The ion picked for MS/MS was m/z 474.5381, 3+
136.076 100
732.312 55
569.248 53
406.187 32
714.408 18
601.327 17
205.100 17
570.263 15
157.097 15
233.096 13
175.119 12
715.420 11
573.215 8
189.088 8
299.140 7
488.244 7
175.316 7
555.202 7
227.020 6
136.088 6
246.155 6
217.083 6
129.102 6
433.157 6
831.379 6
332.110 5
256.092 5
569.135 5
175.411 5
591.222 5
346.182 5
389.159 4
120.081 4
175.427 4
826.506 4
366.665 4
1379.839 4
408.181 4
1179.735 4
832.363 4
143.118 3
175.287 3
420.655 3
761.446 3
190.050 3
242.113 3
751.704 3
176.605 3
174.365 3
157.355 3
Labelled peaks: 175.119: y1 +R, 246.155: y2 +A, 406.187: y3 +C[Carbamidomethyl], 569.248: y4 +Y, 732.312: y5 +Y, 366.665: y5++, 831.379: y6 +V, 189.088: b2 +TS, 433.157: b4 +ED, 591.222: b6 +SA, 389.159: y3-NH3, 573.215: b6-H2O, 217.083: internal SE, 332.110: internal SED, 136.076: immonium Y
Call: TSEDSAVYYC[Carbamidomethyl]AR, firm
Theoretical neutral mass: 1420.5929 Da
Precursor mass error: -0.3 ppm
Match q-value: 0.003
Measured neutral mass: 1420.592 Da
Specificity: one end was not made by the enzyme

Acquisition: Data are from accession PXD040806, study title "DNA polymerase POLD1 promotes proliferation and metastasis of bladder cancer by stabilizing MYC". This one is from Homo sapiens. Sample conditions: strain: HEK 293T; material: cells; extract: anti-Flag immunoprecipitate. Enzyme used for proteolysis: trypsin. The peptide ions were fragmented by HCD; the mass spectrometer was Orbitrap Exploris 480.